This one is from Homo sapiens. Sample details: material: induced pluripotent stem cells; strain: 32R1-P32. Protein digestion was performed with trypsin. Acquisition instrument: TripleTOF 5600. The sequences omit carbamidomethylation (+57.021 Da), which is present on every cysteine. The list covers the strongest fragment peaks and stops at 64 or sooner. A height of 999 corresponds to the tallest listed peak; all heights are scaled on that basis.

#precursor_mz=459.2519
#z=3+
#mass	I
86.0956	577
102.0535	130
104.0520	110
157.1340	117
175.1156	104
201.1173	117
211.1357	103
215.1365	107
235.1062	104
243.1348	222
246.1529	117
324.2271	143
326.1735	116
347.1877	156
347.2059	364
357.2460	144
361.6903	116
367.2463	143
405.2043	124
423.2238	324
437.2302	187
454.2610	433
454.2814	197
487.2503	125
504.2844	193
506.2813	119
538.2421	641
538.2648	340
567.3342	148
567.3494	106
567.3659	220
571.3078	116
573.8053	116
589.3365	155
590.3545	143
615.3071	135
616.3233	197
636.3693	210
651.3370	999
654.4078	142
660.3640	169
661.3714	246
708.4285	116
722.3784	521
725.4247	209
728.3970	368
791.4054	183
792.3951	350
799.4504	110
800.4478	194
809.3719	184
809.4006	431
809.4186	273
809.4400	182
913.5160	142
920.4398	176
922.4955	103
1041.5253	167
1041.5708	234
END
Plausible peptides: {"DKPLLSALDFEK": "99%"}
Formula: C63H102N14O20 | Monoisotopic mass: 1374.7395 Da | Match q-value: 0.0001 | Taxon: Homo sapiens | Measured neutral mass: 1374.734 Da | Order taken from the database: D1-L4, F10-K12
Identified fragments:
86.0956,imm(L/I)
102.0535,imm(E)
324.2271,internal PLL
326.1735,y5++
361.6903,y6++
405.2043,y7++
423.2238,y3+
454.2610,b4+
538.2421,y4+
567.3494,b5+
636.3693,b6-H2O+
651.3370,y5+
722.3784,y6+
725.4247,b7+
791.4054,y7-H2O+
809.4006,y7+
922.4955,y8+